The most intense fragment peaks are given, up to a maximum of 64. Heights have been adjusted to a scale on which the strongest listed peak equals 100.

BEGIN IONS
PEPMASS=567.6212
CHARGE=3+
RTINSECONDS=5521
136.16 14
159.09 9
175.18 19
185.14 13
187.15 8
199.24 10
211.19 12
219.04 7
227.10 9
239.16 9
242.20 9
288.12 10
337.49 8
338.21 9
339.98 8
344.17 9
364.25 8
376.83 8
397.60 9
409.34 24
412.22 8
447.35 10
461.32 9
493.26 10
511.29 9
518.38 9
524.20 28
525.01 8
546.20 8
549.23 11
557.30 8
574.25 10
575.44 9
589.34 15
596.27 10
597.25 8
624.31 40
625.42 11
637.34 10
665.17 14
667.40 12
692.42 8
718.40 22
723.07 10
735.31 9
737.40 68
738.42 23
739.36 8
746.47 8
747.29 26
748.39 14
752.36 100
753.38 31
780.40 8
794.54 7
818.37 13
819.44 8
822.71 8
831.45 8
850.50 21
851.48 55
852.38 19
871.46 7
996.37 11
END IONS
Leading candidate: LLHEMILVC[Nethylmaleimide]DAYR
Probability correct: 99%
Alternative assignments: n/a
Calculated monoisotopic mass: 1699.8426 Da; Precursor mass error: -0.5 ppm; Intensity explained: 56%; Backbone bonds with an ion: 11 of 12; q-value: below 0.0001
What each peak is: 136.16 = imm Y | 175.18 = y1 | 199.24 = a2 | 338.21 = y2 | 364.25 = b3 | 376.83 = y5^2 | 409.34 = y3 | 493.26 = b4 | 524.20 = y4 | 525.01 = y4 isotope | 589.34 = b9^2 | 624.31 = b5 | 625.42 = b5 isotope | 735.31 = y5-NH3 | 737.40 = b6 | 738.42 = b6 isotope | 752.36 = y5 | 753.38 = y5 isotope | 794.54 = y12^2 | 850.50 = b7 | 851.48 = y6 | 852.38 = y6 isotope

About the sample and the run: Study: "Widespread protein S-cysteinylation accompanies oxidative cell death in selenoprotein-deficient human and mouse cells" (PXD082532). Species in the dataset: Homo sapiens and Mus musculus. Sample details: extract: in-gel tryptic digest. Proteolytic enzyme: trypsin. Mass spectrometer Orbitrap Fusion Lumos, fragmentation HCD. Low-resolution MS/MS; allow 0.5 m/z on fragment masses.